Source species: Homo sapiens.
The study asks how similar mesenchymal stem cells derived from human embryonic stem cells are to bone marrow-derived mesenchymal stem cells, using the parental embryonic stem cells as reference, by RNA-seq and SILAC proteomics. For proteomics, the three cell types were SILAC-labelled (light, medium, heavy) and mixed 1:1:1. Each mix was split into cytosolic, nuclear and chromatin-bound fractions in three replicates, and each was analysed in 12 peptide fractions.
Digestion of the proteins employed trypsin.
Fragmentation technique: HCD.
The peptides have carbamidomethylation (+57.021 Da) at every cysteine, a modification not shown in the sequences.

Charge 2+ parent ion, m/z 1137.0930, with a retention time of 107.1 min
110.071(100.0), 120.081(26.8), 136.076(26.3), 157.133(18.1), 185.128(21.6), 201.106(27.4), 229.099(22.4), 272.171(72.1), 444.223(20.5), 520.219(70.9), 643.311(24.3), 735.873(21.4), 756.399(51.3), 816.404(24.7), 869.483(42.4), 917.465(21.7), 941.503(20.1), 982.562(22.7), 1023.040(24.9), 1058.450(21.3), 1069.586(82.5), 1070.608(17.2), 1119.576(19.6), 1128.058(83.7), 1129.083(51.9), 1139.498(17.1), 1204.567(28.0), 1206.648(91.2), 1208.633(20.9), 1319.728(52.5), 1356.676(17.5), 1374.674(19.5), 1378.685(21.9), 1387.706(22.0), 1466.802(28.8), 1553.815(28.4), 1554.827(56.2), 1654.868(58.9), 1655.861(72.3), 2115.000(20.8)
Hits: {"PMYGAVTSFLHSLIIQNEPR": "very strong"}
Modified residues: none
Calculated monoisotopic mass: 2272.1674 Da
Bond coverage: 14 of 19
Protein: F-box only protein 4 (FBXO4, Q9UKT5)
Location: 159-178
Species: Homo sapiens
Precursor neutral mass: 2272.171 Da
Order not fixed by the main ion series: P1-M2, G4-A5, Q16-E18, P19-R20
Fragment assignments: 110.071 imm. H; 120.081 imm. F; 136.076 imm. Y; 201.106 a2; 229.099 b2; 272.171 y2; 520.219 b5; 643.311 y5; 756.399 y6; 869.483 y7; 941.503 y17^2; 982.562 y8; 1023.040 y18^2; 1069.586 y9; 1128.058 prec-H2O^2; 1204.567 b11; 1206.648 y10; 1319.728 y11; 1466.802 y12; 1553.815 y13; 1654.868 y14; 1655.861 y14+i